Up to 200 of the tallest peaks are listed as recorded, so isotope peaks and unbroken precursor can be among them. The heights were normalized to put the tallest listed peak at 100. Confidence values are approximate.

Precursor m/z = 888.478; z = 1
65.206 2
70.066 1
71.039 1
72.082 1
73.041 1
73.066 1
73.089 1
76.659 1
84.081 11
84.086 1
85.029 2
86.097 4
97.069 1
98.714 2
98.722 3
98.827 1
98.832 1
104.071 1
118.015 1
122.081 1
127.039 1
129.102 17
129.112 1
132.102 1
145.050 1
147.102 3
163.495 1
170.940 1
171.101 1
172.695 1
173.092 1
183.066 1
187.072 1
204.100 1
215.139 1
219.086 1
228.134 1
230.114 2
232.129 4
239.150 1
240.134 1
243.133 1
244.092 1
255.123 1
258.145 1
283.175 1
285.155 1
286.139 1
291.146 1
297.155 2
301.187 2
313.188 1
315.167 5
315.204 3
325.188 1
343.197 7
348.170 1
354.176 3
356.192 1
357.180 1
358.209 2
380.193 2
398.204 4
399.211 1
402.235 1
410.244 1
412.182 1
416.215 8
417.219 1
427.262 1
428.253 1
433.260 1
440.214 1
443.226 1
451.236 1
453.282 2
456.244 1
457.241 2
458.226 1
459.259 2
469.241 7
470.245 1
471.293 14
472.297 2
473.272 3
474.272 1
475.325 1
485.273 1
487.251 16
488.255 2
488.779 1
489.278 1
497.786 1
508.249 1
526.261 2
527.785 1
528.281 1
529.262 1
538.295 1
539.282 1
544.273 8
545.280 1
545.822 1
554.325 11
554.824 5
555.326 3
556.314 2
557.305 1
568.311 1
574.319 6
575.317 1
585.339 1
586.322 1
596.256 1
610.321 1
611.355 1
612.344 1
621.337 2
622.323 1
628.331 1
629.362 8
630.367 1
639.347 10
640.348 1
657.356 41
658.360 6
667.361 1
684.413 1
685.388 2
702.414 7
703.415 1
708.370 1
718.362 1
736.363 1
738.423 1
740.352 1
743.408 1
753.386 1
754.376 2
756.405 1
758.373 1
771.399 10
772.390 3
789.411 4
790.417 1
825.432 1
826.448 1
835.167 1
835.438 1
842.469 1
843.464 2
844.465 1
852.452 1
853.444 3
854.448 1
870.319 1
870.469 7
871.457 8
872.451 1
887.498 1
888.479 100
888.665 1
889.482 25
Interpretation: GEKTAGINV (prob. 0.99)
Formula: C37H65N11O14 | Calculated monoisotopic mass: 887.4712 Da | Explained intensity: 71% | Bond coverage: 7 of 8 | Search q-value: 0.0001 | From protein: T-complex protein 1 subunit delta (CCT4, P50991) | Position in protein: 487-495 | Species: Homo sapiens | Precursor neutral mass: 887.471 Da
What each peak is: 72.082 -> imm(V), 84.081 -> imm(K-NH3), 86.097 -> imm(L/I), 173.092 -> internal-TA, 187.072 -> b_2, 228.134 -> internal-IN, 230.114 -> internal-TAG, 232.129 -> y_2, 240.134 -> internal-EK-H2O, 258.145 -> internal-EK, 283.175 -> internal-KTA-H2O, 285.155 -> internal-GIN, 301.187 -> internal-KTA, 315.167 -> b_3, 343.197 -> internal-TAGI, 356.192 -> internal-AGIN, 358.209 -> internal-KTAG, 398.204 -> b_4-H2O, 399.211 -> b_4-H2O isotope, 402.235 -> y_4, 416.215 -> b_4, 417.219 -> b_4 isotope, 456.244 -> y_5-NH3, 459.259 -> a_5, 469.241 -> b_5-H2O, 470.245 -> b_5-H2O isotope, 473.272 -> y_5, 474.272 -> y_5 isotope, 487.251 -> b_5, 488.255 -> b_5 isotope, 526.261 -> b_6-H2O, 544.273 -> b_6, 545.280 -> b_6 isotope, 556.314 -> y_6-H2O, 574.319 -> y_6, 575.317 -> y_6 isotope, 629.362 -> a_7, 630.367 -> a_7 isotope, 639.347 -> b_7-H2O, 640.348 -> b_7-H2O isotope, 657.356 -> b_7, 658.360 -> b_7 isotope, 685.388 -> y_7-NH3, 702.414 -> y_7, 703.415 -> y_7 isotope, 743.408 -> a_8, 753.386 -> b_8-H2O, 754.376 -> b_8-NH3, 771.399 -> b_8, 870.469 -> p-H2O, 871.457 -> p-NH3, 888.479 -> p, 889.482 -> p isotope

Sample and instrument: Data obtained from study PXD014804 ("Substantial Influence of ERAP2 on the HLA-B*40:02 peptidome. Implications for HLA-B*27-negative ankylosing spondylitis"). The sample material stems from Homo sapiens. Conditions of this sample: strain: HMy2.C1R transfected with HLA-B*40:02; material: B lymphoblastoid cells; extract: HLA class I-bound peptides (W6/32 immunoaffinity, acid elution). No protease digestion was performed before the peptides were measured. Acquisition: HCD on Q Exactive.